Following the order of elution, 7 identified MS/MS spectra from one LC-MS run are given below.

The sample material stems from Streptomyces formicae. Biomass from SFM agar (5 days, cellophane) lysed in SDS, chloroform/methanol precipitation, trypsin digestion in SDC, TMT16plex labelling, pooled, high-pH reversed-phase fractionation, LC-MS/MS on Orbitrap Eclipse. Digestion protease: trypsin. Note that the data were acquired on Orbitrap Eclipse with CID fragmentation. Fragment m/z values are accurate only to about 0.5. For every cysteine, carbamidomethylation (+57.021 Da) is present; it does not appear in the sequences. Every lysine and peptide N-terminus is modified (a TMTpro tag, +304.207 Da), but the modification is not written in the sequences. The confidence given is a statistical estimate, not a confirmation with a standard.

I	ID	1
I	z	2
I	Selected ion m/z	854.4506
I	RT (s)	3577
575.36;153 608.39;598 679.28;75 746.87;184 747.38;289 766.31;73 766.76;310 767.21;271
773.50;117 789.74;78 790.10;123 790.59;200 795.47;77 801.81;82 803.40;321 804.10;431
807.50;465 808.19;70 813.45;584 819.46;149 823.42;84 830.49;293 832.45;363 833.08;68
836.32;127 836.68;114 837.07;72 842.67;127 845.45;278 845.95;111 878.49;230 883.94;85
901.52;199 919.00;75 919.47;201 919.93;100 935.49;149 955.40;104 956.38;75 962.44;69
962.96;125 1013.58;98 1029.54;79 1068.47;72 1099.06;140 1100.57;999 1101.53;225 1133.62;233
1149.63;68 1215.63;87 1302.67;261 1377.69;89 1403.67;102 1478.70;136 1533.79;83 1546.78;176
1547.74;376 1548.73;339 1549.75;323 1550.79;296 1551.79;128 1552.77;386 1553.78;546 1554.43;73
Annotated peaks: 575.36 is y5, 608.39 is b3, 679.28 is b4, 773.50 is y7, 807.50 is b5, 813.45 is y8-NH3, 830.49 is y8, 845.45 is precursor-H2O 2+, 878.49 is b6, 901.52 is y9, 935.49 is b7, 1029.54 is y10, 1100.57 is y11, 1101.53 is y11 M+1, 1133.62 is b9, 1215.63 is y12, 1302.67 is y13, 1377.69 is b11, 1533.79 is b13
Peptide: TSDAQAGPTPFGVR
Match confidence: secure
Error: -2.7 ppm | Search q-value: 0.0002 | Taxon: Streptomyces formicae

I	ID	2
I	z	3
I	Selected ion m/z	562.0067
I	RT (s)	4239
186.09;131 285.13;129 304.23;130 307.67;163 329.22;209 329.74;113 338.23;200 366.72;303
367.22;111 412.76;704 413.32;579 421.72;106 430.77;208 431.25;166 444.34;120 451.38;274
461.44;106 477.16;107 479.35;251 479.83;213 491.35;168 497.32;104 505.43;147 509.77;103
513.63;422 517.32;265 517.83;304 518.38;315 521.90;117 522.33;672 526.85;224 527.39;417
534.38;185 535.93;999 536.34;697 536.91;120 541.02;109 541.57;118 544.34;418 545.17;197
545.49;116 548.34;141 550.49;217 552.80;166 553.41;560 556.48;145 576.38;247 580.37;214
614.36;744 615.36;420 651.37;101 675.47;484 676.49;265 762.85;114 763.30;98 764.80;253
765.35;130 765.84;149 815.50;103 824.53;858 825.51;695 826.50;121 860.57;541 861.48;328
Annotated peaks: 307.67 is y6 2+, 412.76 is y8 2+, 479.35 is b7 2+, 505.43 is y10 2+, 517.32 is y5, 526.85 is b8-H2O 2+, 535.93 is b8 2+, 548.34 is a3, 576.38 is b3, 614.36 is y6, 675.47 is b4, 676.49 is b4 M+1, 824.53 is y8, 860.57 is b6, 861.48 is b6 M+1
Peptide: IGTVGQPLPGSVVR
Match confidence: probable
Error: -1.3 ppm | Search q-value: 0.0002

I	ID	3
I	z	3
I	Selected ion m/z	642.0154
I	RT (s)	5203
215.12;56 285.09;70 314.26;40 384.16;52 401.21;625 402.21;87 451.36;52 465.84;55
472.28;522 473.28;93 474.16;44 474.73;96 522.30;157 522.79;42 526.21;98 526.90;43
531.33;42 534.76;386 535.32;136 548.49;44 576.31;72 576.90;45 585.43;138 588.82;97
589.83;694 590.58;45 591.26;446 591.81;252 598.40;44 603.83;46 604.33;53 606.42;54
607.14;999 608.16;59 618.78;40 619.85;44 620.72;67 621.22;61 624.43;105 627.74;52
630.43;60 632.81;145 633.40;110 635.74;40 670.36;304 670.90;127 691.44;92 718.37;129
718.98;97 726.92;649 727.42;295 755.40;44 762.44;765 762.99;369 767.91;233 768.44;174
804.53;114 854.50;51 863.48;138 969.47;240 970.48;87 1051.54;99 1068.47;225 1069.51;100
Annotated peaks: 384.16 is y3-NH3, 401.21 is y3, 402.21 is y3 M+1, 465.84 is b7-H2O 2+, 472.28 is y4, 473.28 is y4 M+1, 474.73 is b7 2+, 522.30 is b8-H2O 2+, 531.33 is b8 2+, 585.43 is y5, 588.82 is b9 2+, 670.36 is b10 2+, 691.44 is b4, 726.92 is b11 2+, 762.44 is b12 2+, 804.53 is b5, 863.48 is y7
Peptide: SGELIGSLDYLAPER
Match confidence: probable
Error: -1.6 ppm | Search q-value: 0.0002 | Taxon: Streptomyces formicae

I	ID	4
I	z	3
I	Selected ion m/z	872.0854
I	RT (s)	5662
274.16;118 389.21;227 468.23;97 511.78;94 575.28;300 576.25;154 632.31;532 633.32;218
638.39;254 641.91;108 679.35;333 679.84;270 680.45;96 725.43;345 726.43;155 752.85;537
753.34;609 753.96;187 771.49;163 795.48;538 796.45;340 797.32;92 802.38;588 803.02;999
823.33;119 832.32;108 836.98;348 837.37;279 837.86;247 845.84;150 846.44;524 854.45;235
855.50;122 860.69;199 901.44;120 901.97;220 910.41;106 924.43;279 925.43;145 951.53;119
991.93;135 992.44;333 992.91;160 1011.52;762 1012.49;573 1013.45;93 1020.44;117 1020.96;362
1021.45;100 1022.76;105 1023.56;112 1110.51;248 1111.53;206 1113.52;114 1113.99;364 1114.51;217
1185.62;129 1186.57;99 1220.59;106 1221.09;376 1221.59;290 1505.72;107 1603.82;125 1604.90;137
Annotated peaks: 274.16 is y2, 389.21 is y3, 468.23 is b1, 511.78 is b7 2+, 575.28 is y4, 576.25 is y4 M+1, 632.31 is y5, 633.32 is y5 M+1, 638.39 is b3, 679.35 is b10 2+, 725.43 is b4, 726.43 is b4 M+1, 753.34 is b11 2+, 795.48 is y6, 796.45 is y6 M+1, 802.38 is b12 2+, 823.33 is y14-H2O 2+, 832.32 is y14 2+, 836.98 is b13-H2O 2+, 845.84 is b13 2+, 901.44 is b14-H2O 2+, 910.41 is b14 2+, 924.43 is y7, 925.43 is y7 M+1, 951.53 is b6, 992.44 is b15 2+, 1011.52 is y8, 1012.49 is y8 M+1, 1020.96 is b16 2+, 1110.51 is y9, 1111.53 is y9 M+1, 1113.99 is b17 2+, 1185.62 is b8, 1186.57 is b8 M+1, 1220.59 is b19 2+, 1603.82 is b12, 1604.90 is b12 M+1
Peptide: YGLSPEAYDGFVSEYGWDVR
Match confidence: secure
Error: -0.2 ppm | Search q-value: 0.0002 | Taxon: Streptomyces formicae

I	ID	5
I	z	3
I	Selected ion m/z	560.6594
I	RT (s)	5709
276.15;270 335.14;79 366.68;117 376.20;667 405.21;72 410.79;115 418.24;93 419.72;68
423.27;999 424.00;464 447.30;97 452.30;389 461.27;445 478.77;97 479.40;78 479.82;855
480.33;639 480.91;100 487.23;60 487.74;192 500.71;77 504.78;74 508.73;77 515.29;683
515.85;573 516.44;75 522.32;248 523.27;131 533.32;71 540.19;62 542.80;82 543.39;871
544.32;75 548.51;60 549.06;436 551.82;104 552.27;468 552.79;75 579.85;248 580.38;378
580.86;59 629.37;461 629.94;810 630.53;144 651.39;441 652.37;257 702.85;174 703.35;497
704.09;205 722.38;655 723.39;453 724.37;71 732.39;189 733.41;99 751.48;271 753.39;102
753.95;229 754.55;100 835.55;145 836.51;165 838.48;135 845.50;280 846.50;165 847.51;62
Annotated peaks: 276.15 is y2, 405.21 is y3-H2O, 418.24 is y7 2+, 423.27 is y3, 479.82 is b7 2+, 515.29 is b8 2+, 522.32 is y4, 579.85 is b9 2+, 629.37 is b10 2+, 651.39 is y5, 703.35 is b11 2+, 722.38 is y6, 732.39 is b5, 733.41 is b5 M+1, 753.39 is b12 2+, 835.55 is y7, 845.50 is b6, 846.50 is b6 M+1
Peptide: GTTPALIAEVFTR
Match confidence: secure
Error: -0.9 ppm | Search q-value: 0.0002

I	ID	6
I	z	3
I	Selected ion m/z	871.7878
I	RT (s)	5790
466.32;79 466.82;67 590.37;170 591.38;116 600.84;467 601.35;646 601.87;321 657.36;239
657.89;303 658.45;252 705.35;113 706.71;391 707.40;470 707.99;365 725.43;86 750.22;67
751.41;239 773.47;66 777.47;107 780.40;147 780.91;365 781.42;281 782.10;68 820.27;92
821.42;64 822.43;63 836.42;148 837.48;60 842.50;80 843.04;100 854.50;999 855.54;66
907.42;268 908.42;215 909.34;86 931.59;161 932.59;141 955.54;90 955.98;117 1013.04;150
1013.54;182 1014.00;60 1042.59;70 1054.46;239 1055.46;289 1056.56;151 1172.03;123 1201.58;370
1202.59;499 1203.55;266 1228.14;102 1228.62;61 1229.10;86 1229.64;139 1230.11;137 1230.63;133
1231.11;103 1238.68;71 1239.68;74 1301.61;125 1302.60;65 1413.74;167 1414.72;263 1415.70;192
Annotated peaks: 466.32 is b5 2+, 590.37 is y5, 600.84 is b8 2+, 601.35 is y10 2+, 657.36 is b9 2+, 705.35 is y6, 707.40 is y12 2+ or b10 2+, 780.91 is b11 2+, 820.27 is y7, 907.42 is y8, 931.59 is b5, 1054.46 is y9, 1201.58 is y10, 1413.74 is y12
Peptide: RDELLPGDLVFFSDDLTNSR
Match confidence: probable
Error: +0.3 ppm | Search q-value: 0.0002 | Taxon: Streptomyces formicae

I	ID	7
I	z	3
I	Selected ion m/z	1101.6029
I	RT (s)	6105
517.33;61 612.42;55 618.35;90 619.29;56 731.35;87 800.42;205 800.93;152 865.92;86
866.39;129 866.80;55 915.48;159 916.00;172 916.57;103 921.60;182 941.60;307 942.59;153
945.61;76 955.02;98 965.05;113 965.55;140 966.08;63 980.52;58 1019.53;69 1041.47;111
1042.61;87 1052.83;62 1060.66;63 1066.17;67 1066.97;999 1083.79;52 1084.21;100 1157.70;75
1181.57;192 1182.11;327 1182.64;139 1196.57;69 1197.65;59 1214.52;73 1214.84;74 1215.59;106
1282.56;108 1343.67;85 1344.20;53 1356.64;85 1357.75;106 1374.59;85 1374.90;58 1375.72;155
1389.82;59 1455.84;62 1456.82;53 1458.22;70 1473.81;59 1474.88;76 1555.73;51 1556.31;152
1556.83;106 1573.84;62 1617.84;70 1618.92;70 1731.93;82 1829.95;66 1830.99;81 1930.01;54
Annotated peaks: 517.33 is y5, 618.35 is y6, 731.35 is y7, 866.39 is b15 2+, 916.00 is b16 2+, 941.60 is y9, 942.59 is y9 M+1, 945.61 is b6, 965.05 is b17 2+, 1041.47 is b8-H2O, 1157.70 is y11, 1181.57 is b21 2+, 1196.57 is y12-H2O, 1214.84 is y12, 1343.67 is b24 2+ or b11-NH3, 1356.64 is y13-H2O, 1357.75 is y13-NH3, 1374.59 is y13, 1389.82 is a12, 1455.84 is y14-H2O, 1473.81 is y14, 1556.31 is b29-H2O 2+ or b29-NH3 2+, 1617.84 is b14, 1618.92 is b14 M+1, 1829.95 is b16, 1830.99 is b16 M+1
Peptide: IGLDELGGSVDGTVIVVCGDTPLLTGATLR
Match confidence: probable
Error: +3.2 ppm | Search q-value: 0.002 | Taxon: Streptomyces formicae